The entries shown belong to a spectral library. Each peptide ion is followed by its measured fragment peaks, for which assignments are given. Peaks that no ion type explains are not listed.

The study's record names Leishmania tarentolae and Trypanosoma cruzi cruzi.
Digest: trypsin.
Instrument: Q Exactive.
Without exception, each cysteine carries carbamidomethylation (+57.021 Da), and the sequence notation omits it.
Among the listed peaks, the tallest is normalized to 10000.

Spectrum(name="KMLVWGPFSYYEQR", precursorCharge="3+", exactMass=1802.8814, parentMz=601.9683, mz=[127.087, 136.076, 155.081, 158.092, 159.092, 175.119, 223.108, 245.129, 251.103, 286.152, 303.177, 314.150, 332.159, 373.227, 432.220, 456.259, 472.295, 578.253, 595.284, 658.374, 687.400, 715.397, 758.345, 827.371, 845.379, 959.513, 974.440, 992.448, 1028.538, 1046.551, 1146.528], intensity=[1154, 10000, 1293, 6943, 3167, 3660, 2423, 1321, 522, 1262, 4680, 504, 626, 923, 3447, 574, 1603, 644, 9092, 724, 507, 5884, 4622, 647, 7681, 830, 551, 2593, 508, 798, 679], label=["int(GP-CO)", "immonium Y", "int(GP)", "y1-NH3", "immonium W", "y1", "int(SY-CO)", "int(ML)", "int(SY)", "y2-NH3", "y2", "int(PFS-H2O)", "int(PFS)", "b3", "y3", "int(LVWG)", "b4", "y4-NH3", "y4", "b5", "a6", "b6", "y5", "y6-H2O", "y6", "b8", "y7-H2O", "y7", "b9-H2O", "b9", "y9"])
Posterior probability: 0.99

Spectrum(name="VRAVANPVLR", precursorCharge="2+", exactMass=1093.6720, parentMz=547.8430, mz=[86.097, 175.118, 239.149, 256.176, 271.175, 288.203, 310.186, 327.208, 354.712, 484.321, 489.793, 539.330, 611.361, 669.403, 768.468, 807.476, 839.506, 892.569, 920.563, 978.582], intensity=[1698, 10000, 6305, 2148, 2168, 1198, 1714, 1171, 1950, 1720, 2205, 3310, 7563, 3712, 2182, 2435, 6810, 3190, 3973, 1395], label=["immonium L/I", "y1", "b2-NH3", "b2", "y2-NH3", "y2", "b3-NH3", "b3", "b7++", "y4", "y9-NH3++", "p-NH3++", "b6", "y6", "y7", "b8", "y8", "a9", "b9", "y9-NH3"])
Posterior probability: 0.99

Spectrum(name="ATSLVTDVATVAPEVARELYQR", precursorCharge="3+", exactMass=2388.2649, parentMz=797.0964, mz=[173.095, 175.122, 242.113, 260.123, 300.191, 302.173, 316.150, 345.211, 355.196, 373.206, 401.240, 444.281, 454.263, 472.277, 517.791, 579.325, 622.325, 630.838, 666.354, 670.343, 688.357, 715.889, 766.413, 792.928, 801.932, 851.465, 908.979, 950.496, 951.000, 959.503, 1000.030, 1009.038, 1065.580, 1100.584, 1109.096, 1109.594, 1243.638, 1314.682], intensity=[527, 494, 1931, 511, 255, 190, 371, 581, 1588, 1039, 232, 369, 351, 409, 289, 212, 155, 549, 820, 137, 148, 727, 1922, 190, 4396, 3039, 2955, 391, 560, 10000, 380, 4443, 676, 157, 1054, 1813, 609, 403], label=["b2", "y1", "b3-H2O", "b3", "int(SLV)", "int(TSL)", "int(VTD)", "a4", "b4-H2O", "b4", "int(TSLV)", "a5", "b5-H2O", "b5", "y8++", "y4", "y10-NH3++", "y10++", "y11++", "b7-H2O", "b7", "y12++", "y13++", "y14-H2O++", "y14++", "y15++", "y16++", "y17-H2O++", "y17-H2O++ isotope", "b10", "y18-H2O++", "y18++", "y19++", "y20-NH3++", "y20++", "y20++ isotope", "y10-NH3", "y11-NH3"])
Posterior probability: 0.99